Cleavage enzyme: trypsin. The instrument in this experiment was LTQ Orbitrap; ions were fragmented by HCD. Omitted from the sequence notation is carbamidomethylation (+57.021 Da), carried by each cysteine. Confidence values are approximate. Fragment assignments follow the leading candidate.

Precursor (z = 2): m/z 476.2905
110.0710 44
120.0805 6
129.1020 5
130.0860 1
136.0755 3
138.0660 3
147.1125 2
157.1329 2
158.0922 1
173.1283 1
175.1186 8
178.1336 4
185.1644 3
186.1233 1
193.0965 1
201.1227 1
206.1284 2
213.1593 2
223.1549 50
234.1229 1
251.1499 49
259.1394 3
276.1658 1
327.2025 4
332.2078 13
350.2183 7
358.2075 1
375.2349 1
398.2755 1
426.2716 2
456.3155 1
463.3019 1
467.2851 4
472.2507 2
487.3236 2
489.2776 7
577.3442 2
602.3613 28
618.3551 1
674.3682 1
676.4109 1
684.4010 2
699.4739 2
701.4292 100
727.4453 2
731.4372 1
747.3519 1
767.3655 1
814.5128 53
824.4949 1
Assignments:
110.07 → imm. H
158.09 → y1-NH3+
173.13 → int. VT-CO
175.12 → y1+
185.16 → int. LV-CO
201.12 → int. VT
213.16 → int. LV
223.15 → a2+
251.15 → b2+
259.14 → y2-NH3+
276.17 → y2+
327.20 → int. VIN
332.21 → b3-H2O+
350.22 → b3+
358.21 → y3-NH3+
375.23 → y3+
426.27 → int. VINV
463.30 → b4+
467.29 → p-H2O++
472.25 → y4-NH3+
489.28 → y4+
577.34 → b5+
602.36 → y5+
676.41 → b6+
684.40 → y6-NH3+
701.43 → y6+
814.51 → y7+
Putative IDs: {"HLVINVTR": 0.99}
Mods: none
Elemental formula: C42H74N14O11
Monoisotopic mass: 950.5661 Da
Mass error: +0.3 ppm
Explained intensity: 89%
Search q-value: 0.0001